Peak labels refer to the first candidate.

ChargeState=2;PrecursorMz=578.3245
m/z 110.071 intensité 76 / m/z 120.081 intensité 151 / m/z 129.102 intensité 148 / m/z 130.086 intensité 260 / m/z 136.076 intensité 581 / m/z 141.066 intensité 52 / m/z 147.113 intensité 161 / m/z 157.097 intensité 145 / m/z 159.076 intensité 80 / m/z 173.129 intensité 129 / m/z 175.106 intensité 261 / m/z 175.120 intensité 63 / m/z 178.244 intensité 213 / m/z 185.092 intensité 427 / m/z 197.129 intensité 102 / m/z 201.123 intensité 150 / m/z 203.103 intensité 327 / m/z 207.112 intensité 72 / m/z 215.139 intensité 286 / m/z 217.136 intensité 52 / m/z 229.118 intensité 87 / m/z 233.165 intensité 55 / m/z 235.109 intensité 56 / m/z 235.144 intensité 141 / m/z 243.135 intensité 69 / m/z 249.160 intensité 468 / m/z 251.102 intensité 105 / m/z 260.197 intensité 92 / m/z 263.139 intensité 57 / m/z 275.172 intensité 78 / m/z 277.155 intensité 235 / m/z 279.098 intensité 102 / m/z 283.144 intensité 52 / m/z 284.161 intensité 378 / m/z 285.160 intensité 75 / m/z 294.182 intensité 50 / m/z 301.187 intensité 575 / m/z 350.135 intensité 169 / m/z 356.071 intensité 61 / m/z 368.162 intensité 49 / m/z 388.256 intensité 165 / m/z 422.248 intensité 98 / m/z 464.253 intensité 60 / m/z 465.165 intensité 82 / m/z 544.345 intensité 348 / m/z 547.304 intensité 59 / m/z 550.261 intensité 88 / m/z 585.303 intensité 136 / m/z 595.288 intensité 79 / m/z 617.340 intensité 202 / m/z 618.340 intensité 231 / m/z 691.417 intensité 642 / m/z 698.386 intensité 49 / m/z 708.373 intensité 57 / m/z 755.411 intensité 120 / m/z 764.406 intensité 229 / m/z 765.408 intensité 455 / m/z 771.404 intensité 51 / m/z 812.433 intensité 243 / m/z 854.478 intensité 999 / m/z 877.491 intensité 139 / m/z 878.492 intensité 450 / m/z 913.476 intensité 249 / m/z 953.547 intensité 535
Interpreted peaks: 147.113 y1, 260.197 y2, 388.256 y4, 544.345 y6, 691.417 y7, 854.478 y8, 953.547 y9, 203.103 b2, 129.102 y1-H2O, 130.086 y1-NH3, 185.092 b2-H2O, 284.161 b3-H2O, 175.106 a2, 157.097 int. GV, 173.129 int. TV-CO, 201.123 int. TV, 235.144 int. VY-CO, 263.139 int. VY, 368.162 int. YFG, 120.081 imm F, 136.076 imm Y
Top candidate: TTVYFGVGAIK
Confidence in the match: 0.99
Not ruled out: n/a
Calculated mass: 1154.6336 Da | Precursor mass error: +0.8 ppm | Intensity explained: 49% | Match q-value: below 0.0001 | Precursor neutral mass: 1154.634 Da

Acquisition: Derived from Moorella thermoacetica ATCC 39073. Sample details: strain: ATCC 39073. For digestion, trypsin was used. Measured on Orbitrap Fusion Lumos (HCD).